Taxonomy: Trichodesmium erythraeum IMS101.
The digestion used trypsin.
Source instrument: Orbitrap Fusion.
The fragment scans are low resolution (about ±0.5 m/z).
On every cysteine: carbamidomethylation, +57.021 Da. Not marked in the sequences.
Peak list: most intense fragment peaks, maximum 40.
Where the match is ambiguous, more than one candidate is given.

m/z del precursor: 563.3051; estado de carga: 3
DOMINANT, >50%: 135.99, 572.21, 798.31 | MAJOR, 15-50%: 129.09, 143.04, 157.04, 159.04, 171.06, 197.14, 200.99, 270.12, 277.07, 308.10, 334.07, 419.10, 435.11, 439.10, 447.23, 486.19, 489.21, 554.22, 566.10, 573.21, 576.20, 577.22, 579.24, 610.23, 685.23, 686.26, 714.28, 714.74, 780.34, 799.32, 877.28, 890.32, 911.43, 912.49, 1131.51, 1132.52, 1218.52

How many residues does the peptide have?
The peptide is 17 residues long.

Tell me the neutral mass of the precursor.
1686.893 Da, i.e. (m/z − 1.00728) × 3.

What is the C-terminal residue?
K = lysine.

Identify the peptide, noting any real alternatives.
1. LGVAESGYILIHGGSSK, 0.99

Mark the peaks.
572.21 y6, 798.31 y8, 135.99 Imm-Y, 435.11 y5, 911.43 y9, 799.32 y8 iso1, 171.06 b2, 685.23 y7, 1218.52 y12, 129.09 y1-18, 573.21 y6 iso1, 780.34 y8-18, 143.04 a2, 912.49 y9 iso1, 554.22 y6-18, 686.26 y7 iso1, 610.23 y12^2+, 447.23 y9-18^2+, 1131.51 y11, 270.12 b3, 566.10 y11^2+, 890.32 b9